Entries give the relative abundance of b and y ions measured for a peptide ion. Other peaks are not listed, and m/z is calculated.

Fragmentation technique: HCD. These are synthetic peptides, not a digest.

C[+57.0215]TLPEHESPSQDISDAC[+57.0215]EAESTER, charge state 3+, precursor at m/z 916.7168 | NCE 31
175.119 999 y1
262.086 644 b2
304.162 43 y2
375.170 351 b3
405.209 167 y3
472.222 63 b4
491.201 124 y8++
492.241 372 y4
601.265 224 b5
621.284 423 y5
627.749 78 y11++
633.775 44 b11++
684.291 26 y12++
691.288 455 b12++
692.321 595 y6
738.324 5 b6
821.364 460 y7
849.350 154 y15++
867.367 47 b7
884.378 46 b16++
954.399 433 b8
981.394 801 y8
1052.431 385 y9
1064.433 12 b19++
1074.443 57 y19++
1138.483 144 b10
1167.458 407 y10
1172.471 8 b21++
1187.490 102 y21++
1244.032 105 y22++
1254.490 838 y11
1266.542 87 b11
1367.574 101 y12
1381.569 266 b12
1482.601 85 y13
1494.653 16 b13
1581.685 18 b14
1696.712 5 b15
1697.692 6 y15
1794.745 29 y16

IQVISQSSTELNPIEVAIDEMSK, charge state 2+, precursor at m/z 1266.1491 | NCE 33
147.113 225 y1
234.145 217 y2
242.150 999 b2
341.218 709 b3
365.185 130 y3
494.228 233 y4
609.255 285 y5
793.376 361 y7
892.444 261 y8
1021.487 291 y9
1231.624 504 y11
1345.667 136 y12

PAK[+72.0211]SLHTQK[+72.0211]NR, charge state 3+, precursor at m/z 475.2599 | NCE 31
169.097 214 b2
175.119 599 y1
285.168 145 b5++
289.162 225 y2
309.172 60 y4++
353.698 190 b6++
369.213 146 b3
428.225 358 y6++
456.245 43 b4
468.251 75 b8++
484.767 63 y7++
489.278 192 y3
528.283 324 y8++
569.329 222 b5
617.337 272 y4
628.341 835 y9++
663.860 999 y10++
718.384 893 y5
855.443 159 y6
968.527 11 y7
1055.559 19 y8

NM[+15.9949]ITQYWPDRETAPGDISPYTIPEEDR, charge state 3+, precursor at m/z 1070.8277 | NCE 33
175.119 370 y1
262.086 876 b2
290.146 163 y2
375.170 243 b3
419.188 120 y3
476.217 110 b4
548.231 21 y4
560.269 36 y9++
604.276 41 b5
645.284 848 y5
758.368 144 y6
767.339 342 b6
859.416 220 y7
953.419 53 b7
1022.479 190 y8
1023.492 229 y18++
1119.532 999 y9
1129.532 380 y20++
1176.534 30 b20++
1206.564 480 y10
1222.572 296 y21++
1304.104 175 y22++
1319.648 362 y11
1368.133 60 y23++
1396.647 26 b24++
1418.657 219 y24++
1434.675 29 y12
1475.199 123 y25++
1491.696 51 y13
1518.682 79 b26++
1588.749 250 y14
1622.727 128 b13
1659.786 35 y15

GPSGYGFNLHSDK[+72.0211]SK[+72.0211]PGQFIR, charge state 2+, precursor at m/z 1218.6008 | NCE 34
155.081 51 b2
175.119 282 y1
242.114 55 b3
288.203 44 y2
299.135 43 b4
435.271 122 y3
462.198 39 b5
563.330 38 y4
717.404 999 y6
772.397 124 y12++
917.520 107 y7
1004.552 227 y8
1030.474 229 b10
1098.048 51 y18++
1117.506 67 b11
1204.668 401 y9
1232.533 76 b12
1319.695 206 y10
1406.727 649 y11
1543.786 520 y12
1656.870 117 y13
1719.797 90 b15
1770.913 91 y14

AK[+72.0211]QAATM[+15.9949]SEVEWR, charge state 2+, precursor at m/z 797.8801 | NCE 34
175.119 305 y1
272.160 999 b2
361.198 509 y2
400.219 452 b3
471.256 184 b4
490.241 216 y3
589.309 198 y4
718.352 77 y5
805.384 292 y6
952.419 174 y7
1053.467 368 y8
1124.504 303 y9
1195.541 410 y10
1323.600 309 y11

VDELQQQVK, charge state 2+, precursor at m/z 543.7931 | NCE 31
147.113 732 y1
215.103 999 b2
246.181 183 y2
344.145 494 b3
372.224 51 y6++
374.240 147 y3
436.745 6 y7++
457.229 119 b4
502.298 321 y4
585.288 44 b5
630.357 540 y5
713.346 15 b6
743.441 560 y6
841.405 92 b7
872.484 619 y7
940.473 10 b8
987.511 658 y8

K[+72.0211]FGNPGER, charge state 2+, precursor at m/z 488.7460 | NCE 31
175.119 178 y1
229.622 2 y4++
286.643 4 y5++
304.162 13 y2
337.169 3 b6++
348.192 126 b2
361.183 52 y3
388.688 4 y7++
401.690 1 b7++
405.213 81 b3
458.236 457 y4
519.256 62 b4
572.279 82 y5
616.309 5 b5
629.300 999 y6
673.330 7 b6
776.369 477 y7
802.373 5 b7

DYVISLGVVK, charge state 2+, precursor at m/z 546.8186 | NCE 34
147.113 142 y1
246.181 236 y2
279.098 999 b2
345.250 59 y3
378.166 183 b3
402.271 186 y4
515.355 179 y5
602.387 686 y6
715.471 775 y7
814.540 468 y8
847.456 54 b8

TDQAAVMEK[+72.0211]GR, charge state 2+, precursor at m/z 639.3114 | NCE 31
175.119 999 y1
217.082 170 b2
232.140 47 y2
345.140 243 b3
416.178 110 b4
432.257 68 y3
487.215 65 b5
531.274 22 y9++
561.299 150 y4
586.283 85 b6
692.340 311 y5
791.408 234 y6
862.445 191 y7
933.482 176 y8
1046.482 4 b9
1061.541 55 y9

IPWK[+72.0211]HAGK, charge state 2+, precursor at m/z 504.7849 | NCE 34
147.113 63 y1
204.134 99 y2
211.144 43 b2
275.171 85 y3
367.703 4 b5++
397.223 7 b3
399.716 58 y6++
403.221 2 b6++
412.230 185 y4
448.243 999 y7++
597.340 8 b4
612.346 226 y5
734.398 12 b5
798.426 346 y6
805.436 12 b6
862.457 8 b7
895.478 286 y7